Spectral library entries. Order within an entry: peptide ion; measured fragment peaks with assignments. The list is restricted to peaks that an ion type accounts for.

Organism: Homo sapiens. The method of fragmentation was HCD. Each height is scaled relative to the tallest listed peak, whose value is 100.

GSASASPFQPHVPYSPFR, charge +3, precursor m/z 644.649
peak(766.386, 100) y6
peak(1099.565, 83) y9
peak(736.375, 35) y12++
peak(779.891, 25) y13++
peak(373.186, 22) internal PFQ
peak(198.087, 21) b3-H2O
peak(865.450, 17) y7
peak(550.286, 14) y9++
peak(245.128, 12) y4-NH3++
peak(858.924, 12) y15++
peak(285.118, 11) b4-H2O
peak(815.408, 10) y14++
peak(706.364, 9) internal PFQPHV
peak(605.807, 9) y10-NH3++
peak(145.060, 8) b2
peak(460.218, 8) internal SPFQ
peak(120.080, 8) imm(F)
peak(605.308, 8) y10-H2O++
peak(1002.508, 7) y8
peak(356.154, 7) b5-H2O
peak(216.097, 7) b3
peak(175.118, 7) y1
peak(334.186, 6) internal PHV
peak(1227.612, 6) y10
peak(314.149, 5) internal SPF-H2O
peak(303.128, 5) b4
peak(117.066, 5) a2
peak(443.187, 5) b6-H2O
peak(332.160, 4) internal SPF
peak(687.853, 4) y11++
peak(607.300, 4) internal PFQPH
Certainty: strong
Competing matches: GSASASPFQPHVPYSFPR (very weak)

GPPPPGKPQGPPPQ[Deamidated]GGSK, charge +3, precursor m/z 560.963
peak(715.376, 100) y15++
peak(127.087, 70) a2
peak(763.903, 64) y16++
peak(155.082, 57) b2
peak(1050.520, 33) y11
peak(666.849, 29) y14++
peak(759.370, 23) b17-NH3++
peak(1332.693, 17) y14
peak(283.177, 13) internal PGK
peak(380.231, 13) internal PPGK
peak(768.390, 10) y8
peak(348.188, 10) y4
peak(129.103, 9) y1-H2O
peak(825.409, 8) y9
peak(195.113, 8) internal PP
peak(252.135, 8) b3
peak(477.252, 7) y15+++
peak(706.372, 6) y15-H2O++
peak(671.338, 6) y7
peak(856.466, 5) b9
peak(525.765, 5) y11++
peak(618.324, 4) y13++
peak(754.895, 4) y16-H2O++
peak(509.604, 4) y16+++
peak(477.285, 4) internal PPPGK
peak(226.119, 3) internal PQ
peak(574.283, 2) y6
peak(227.103, 2) internal PQ[Deamidated]
peak(147.113, 2) y1
peak(167.118, 2) internal PP-CO
peak(428.739, 2) b9++
Certainty: very strong

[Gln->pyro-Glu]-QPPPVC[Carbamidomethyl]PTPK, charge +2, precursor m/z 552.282
peak(798.418, 100) y7
peak(895.471, 95) y8
peak(209.093, 88) b2
peak(448.240, 80) y8++
peak(181.097, 69) a2
peak(129.103, 42) y1-H2O
peak(244.166, 35) y2
peak(602.296, 34) y5
peak(399.713, 29) y7++
peak(439.233, 26) y8-H2O++
peak(652.314, 23) internal PPVC[Carbamidomethyl]PT
peak(147.113, 22) y1
peak(454.212, 20) internal PPVC[Carbamidomethyl]
peak(442.266, 19) y4
peak(424.257, 18) y4-H2O
peak(130.087, 17) y1-NH3
peak(294.182, 15) internal PPV
peak(701.366, 15) y6
peak(226.156, 11) y2-H2O
peak(555.259, 10) internal PVC[Carbamidomethyl]PT
peak(357.160, 9) internal PVC[Carbamidomethyl]
peak(780.408, 9) y7-H2O
peak(133.043, 8) imm(C(cam))
peak(306.146, 5) b3
peak(195.113, 5) internal PP
Certainty: very strong